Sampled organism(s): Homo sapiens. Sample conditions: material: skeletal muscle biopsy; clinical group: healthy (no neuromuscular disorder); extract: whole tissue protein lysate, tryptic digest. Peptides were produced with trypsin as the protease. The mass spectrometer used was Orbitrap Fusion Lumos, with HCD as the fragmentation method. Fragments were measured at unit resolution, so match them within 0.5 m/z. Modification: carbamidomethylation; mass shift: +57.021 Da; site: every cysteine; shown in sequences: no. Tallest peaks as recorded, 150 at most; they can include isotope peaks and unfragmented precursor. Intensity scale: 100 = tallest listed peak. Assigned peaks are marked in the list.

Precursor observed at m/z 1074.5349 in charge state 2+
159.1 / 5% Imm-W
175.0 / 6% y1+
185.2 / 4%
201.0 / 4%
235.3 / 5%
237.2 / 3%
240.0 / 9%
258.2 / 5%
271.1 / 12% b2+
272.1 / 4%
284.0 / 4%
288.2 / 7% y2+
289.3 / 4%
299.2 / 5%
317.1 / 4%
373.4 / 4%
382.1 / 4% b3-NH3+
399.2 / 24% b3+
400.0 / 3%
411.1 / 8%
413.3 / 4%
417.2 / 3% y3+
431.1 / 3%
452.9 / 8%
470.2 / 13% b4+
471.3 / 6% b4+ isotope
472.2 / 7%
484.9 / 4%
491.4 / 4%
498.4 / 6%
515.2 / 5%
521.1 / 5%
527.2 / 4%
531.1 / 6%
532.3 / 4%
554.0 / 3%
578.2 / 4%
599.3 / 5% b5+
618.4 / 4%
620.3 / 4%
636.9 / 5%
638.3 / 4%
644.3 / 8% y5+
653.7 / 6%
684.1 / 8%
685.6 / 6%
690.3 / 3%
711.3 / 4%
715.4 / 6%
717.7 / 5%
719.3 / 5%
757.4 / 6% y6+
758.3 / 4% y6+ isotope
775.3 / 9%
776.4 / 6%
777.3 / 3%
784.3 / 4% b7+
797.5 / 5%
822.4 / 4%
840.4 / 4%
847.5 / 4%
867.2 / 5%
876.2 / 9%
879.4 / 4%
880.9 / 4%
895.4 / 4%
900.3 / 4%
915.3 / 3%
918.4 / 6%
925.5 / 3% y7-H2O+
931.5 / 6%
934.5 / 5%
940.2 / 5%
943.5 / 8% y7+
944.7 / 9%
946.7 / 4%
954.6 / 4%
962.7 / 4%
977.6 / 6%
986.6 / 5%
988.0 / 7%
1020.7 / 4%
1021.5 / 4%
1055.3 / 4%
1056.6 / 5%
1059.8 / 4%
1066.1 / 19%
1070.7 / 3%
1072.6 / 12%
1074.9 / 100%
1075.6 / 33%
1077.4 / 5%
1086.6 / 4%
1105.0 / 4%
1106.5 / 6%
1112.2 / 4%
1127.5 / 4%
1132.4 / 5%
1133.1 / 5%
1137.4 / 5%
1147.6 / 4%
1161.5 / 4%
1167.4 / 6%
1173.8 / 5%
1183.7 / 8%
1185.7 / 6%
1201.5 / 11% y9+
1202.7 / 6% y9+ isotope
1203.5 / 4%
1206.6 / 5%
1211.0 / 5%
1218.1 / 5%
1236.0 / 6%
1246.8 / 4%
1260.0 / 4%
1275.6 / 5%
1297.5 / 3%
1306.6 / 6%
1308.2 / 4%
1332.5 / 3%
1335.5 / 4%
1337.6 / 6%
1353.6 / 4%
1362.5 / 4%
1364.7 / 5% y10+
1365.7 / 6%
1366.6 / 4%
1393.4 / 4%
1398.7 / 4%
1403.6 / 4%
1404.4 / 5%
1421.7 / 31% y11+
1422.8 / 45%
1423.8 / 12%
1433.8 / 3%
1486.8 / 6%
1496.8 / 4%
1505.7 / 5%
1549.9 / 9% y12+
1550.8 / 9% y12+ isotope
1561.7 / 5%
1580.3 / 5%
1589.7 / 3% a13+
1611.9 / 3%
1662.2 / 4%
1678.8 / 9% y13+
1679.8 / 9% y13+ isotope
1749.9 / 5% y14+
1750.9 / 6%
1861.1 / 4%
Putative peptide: (+27.99)-LEQAEKGYEEWLLNEIR - strong, 90%
PTMs: formylation on the N-terminus
Molecular formula: C96H146N24O32
Calculated monoisotopic mass: 2147.0535 Da
Error: +0.8 ppm
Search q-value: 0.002
Observed mass: 2147.055 Da
Stretches of unproven order: L1-E2, L13-N14